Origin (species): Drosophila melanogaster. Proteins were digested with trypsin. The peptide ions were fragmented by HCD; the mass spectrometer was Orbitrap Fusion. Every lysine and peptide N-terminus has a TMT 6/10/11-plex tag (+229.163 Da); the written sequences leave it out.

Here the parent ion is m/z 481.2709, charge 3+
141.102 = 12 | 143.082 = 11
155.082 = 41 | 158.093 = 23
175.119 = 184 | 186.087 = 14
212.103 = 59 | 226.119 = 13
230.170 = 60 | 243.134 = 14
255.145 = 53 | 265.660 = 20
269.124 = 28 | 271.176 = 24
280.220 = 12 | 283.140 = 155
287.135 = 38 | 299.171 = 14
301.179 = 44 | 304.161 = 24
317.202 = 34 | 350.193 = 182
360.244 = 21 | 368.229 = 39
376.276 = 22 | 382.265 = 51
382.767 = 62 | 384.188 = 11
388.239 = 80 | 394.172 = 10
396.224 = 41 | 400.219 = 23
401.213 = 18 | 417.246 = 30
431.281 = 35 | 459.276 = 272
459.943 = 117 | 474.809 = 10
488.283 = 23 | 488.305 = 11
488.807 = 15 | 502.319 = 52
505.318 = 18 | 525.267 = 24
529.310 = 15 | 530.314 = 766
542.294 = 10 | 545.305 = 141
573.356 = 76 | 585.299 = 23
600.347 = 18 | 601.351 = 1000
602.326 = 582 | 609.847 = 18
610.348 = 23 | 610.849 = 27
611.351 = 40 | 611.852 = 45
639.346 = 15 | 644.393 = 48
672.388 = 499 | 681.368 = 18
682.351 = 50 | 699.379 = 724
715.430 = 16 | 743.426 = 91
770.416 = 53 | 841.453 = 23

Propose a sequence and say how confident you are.
SAAAAAAPGGAIER
How sure: 0.99

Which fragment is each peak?
143.08 = internal AA, 155.08 = internal PG, 158.09 = y1-NH3, 175.12 = y1, 186.09 = internal GGA, 212.10 = internal PGG, 226.12 = internal APG, 230.17 = whole tag, 243.13 = internal IE, 283.14 = internal APGG, 287.14 = y2-NH3, 299.17 = internal GGAI, 304.16 = y2, 317.20 = b1, 350.19 = y7++, 360.24 = a2, 388.24 = b2, 396.22 = internal PGGAI, 400.22 = y3-NH3, 417.25 = y3, 431.28 = a3, 459.28 = b3, 488.28 = y4, 502.32 = a4, 525.27 = internal PGGAIE, 530.31 = b4, 545.31 = y5, 573.36 = a5, 585.30 = y6-NH3, 601.35 = b5, 602.33 = y6, 644.39 = a6, 672.39 = b6, 681.37 = y7-H2O, 682.35 = y7-NH3, 699.38 = y7, 715.43 = a7, 743.43 = b7, 770.42 = y8, 841.45 = y9

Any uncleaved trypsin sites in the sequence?
None were missed.

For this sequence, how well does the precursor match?
Referenced to the computed m/z of 481.2702, the error is +1.4 ppm.

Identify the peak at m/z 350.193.
m/z 350.193 is due to y7++, that is, the last 7 residues (PGGAIER), charge 2+.